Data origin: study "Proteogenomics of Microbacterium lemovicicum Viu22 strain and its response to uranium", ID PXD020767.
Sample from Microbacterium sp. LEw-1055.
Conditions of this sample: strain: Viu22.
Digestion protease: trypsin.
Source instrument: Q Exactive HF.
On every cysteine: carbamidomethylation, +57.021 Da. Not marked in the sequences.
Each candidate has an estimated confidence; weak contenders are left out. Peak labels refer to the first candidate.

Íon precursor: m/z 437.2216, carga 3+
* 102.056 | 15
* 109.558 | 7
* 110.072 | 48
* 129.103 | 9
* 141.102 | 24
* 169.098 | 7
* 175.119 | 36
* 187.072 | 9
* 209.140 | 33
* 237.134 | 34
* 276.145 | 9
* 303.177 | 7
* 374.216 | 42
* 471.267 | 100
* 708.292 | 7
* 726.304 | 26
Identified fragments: 471.267 y5 | 110.072 immonium H | 374.216 y4 | 175.119 y1 | 237.134 b2 | 209.140 a2 | 726.304 b7 | 141.102 int. PA-CO | 102.056 immonium E | 187.072 int. GE | 708.292 b7-H2O | 303.177 y3 | 169.098 int. PA
Assignment: HVSESGEIPAGAR (99%)
Modified residues: none
Calculated monoisotopic mass: 1308.6422 Da
Share of listed intensity explained: 94%
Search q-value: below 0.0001
Measured neutral mass: 1308.643 Da